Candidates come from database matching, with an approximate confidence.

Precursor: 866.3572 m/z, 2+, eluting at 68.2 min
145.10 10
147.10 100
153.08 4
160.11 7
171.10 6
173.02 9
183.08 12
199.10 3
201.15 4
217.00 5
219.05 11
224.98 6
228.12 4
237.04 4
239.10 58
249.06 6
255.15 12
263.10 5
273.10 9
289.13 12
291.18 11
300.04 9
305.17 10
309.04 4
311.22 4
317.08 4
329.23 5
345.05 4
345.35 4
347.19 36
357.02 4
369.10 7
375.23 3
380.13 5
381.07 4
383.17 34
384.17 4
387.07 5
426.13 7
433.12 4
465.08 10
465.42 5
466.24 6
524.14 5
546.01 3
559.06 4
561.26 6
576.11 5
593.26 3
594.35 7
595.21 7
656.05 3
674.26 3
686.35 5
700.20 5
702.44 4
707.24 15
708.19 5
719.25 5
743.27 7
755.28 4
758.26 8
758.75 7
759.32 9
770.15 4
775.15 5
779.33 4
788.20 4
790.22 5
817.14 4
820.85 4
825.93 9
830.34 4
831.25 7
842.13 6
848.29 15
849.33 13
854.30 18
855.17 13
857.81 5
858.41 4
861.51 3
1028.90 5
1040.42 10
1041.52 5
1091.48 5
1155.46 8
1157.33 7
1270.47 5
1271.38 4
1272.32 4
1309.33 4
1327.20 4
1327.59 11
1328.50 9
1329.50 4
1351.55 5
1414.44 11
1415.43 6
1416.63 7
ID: ESTSGDDSVM(+15.99)IEC(+57.02)SAK
Estimated probability: 0.99
Other candidates: -
Calculated monoisotopic mass: 1730.6975 Da; Error: +1.4 ppm; Cleavages seen: 12 of 15; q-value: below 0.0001; Protein match: Heat shock 70 kDa protein 14 (Hspa14, Q99M31); Protein positions: 382-397; Observed mass: 1730.700 Da; Order not fixed by the main ion series: E1-S2, I11-E12, S14-A15
Matched peaks: 147.10 y1+, 854.30 y7+, 707.24 y6+, 1327.59 y12+, 1414.44 y13+, 305.17 y3+, 465.08 y4+, 1040.42 y9+, 1328.50 y12+ isotope, 300.04 b3-H2O+, 758.26 y14++, 1155.46 y10+, 1415.43 y13+ isotope, 1270.47 y11+, 1041.52 y9+ isotope, 708.19 y6+ isotope, 387.07 b4-H2O+, 217.00 b2+, 201.15 y2-NH3+, 1271.38 y11+ isotope, 559.06 b6-H2O+, 779.33 b8+, 674.26 b7-H2O+, 199.10 b2-H2O+

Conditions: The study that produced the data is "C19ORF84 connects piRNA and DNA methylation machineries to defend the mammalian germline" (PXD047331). Organism of origin: Mus musculus. Protease used: trypsin. The instrument in this experiment was Orbitrap Fusion Lumos; ions were fragmented by HCD. Fragment tolerance: 0.5 m/z.